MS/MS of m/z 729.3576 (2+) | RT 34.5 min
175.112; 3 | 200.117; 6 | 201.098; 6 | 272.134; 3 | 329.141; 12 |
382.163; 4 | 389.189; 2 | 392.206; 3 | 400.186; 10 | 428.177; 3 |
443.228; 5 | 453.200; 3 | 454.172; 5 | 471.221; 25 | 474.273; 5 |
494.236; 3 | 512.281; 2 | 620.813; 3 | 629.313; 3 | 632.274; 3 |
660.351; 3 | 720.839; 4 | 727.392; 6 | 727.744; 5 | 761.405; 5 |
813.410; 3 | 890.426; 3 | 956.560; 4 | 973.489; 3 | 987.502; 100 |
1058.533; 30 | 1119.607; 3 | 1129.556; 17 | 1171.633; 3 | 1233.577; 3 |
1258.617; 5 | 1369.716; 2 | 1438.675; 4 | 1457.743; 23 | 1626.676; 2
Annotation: 175.11 -> y1; 329.14 -> b3; 382.16 -> b4-H2O; 400.19 -> b4; 453.20 -> b5-H2O; 454.17 -> b5-NH3; 471.22 -> b5; 474.27 -> y3; 494.24 -> y7^2; 620.81 -> y10-NH3^2; 629.31 -> y10^2; 660.35 -> y4; 720.84 -> parent-NH3^2; 761.41 -> y5; 890.43 -> y6; 987.50 -> y7; 1058.53 -> y8; 1129.56 -> y9
Match: AEQAAPETWWLR (confidence 99%)
Modifications: none | Monoisotopic mass: 1456.7099 Da | Bonds covered: 9 of 11 | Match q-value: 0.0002

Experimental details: This sample is of Klebsiella pneumoniae subsp. pneumoniae KP5-1 origin. The digestion used trypsin. Recorded on TripleTOF 5600.